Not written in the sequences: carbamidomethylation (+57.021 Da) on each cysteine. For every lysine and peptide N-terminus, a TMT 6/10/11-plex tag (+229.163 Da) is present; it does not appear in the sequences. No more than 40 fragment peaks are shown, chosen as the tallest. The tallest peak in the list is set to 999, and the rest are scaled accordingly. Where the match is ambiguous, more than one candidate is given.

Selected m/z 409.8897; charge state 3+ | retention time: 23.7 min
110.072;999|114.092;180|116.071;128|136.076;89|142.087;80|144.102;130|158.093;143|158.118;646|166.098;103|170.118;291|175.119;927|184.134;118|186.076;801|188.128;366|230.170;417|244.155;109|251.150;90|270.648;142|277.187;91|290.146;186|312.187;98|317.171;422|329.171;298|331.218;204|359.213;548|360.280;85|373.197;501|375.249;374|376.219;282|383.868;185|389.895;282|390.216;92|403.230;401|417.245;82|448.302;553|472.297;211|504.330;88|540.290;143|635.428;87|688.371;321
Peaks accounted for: 175.119 -> y1 +R; 290.146 -> y2 +D; 403.230 -> y3 +L; 540.290 -> y4 +H; 270.648 -> y4^2; 359.213 -> b1 +E; 472.297 -> b2 +I; 688.371 -> b4 +TD; 158.093 -> y1-17; 331.218 -> a1; 110.072 -> imm(H); 230.170 -> tag ion
Peptide candidates:
#1 EITDHLDR (0.99)
PTMs: only the fixed ones
Elemental formula: C49[13C]4H87N14[15N]O18
Error: +1.2 ppm
Backbone bonds with an ion: 6 of 7
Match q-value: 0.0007
Source protein: Neurogenic locus notch homolog protein 3 (Notch3, Q61982)
Position in protein: 2000-2007

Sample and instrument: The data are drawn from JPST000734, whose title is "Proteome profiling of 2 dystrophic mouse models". Species: Mus musculus. Experimental condition: strain: C57BL/6 background; material: tibialis anterior muscle; health: mixed: healthy and Duchenne muscular dystrophy models; multiplexed genotypes: wild type, mdx, mdx52 (3 mice each); fraction: IEF fraction 41. Digested with trypsin. The measurements used Q Exactive as the mass spectrometer and HCD for fragmentation.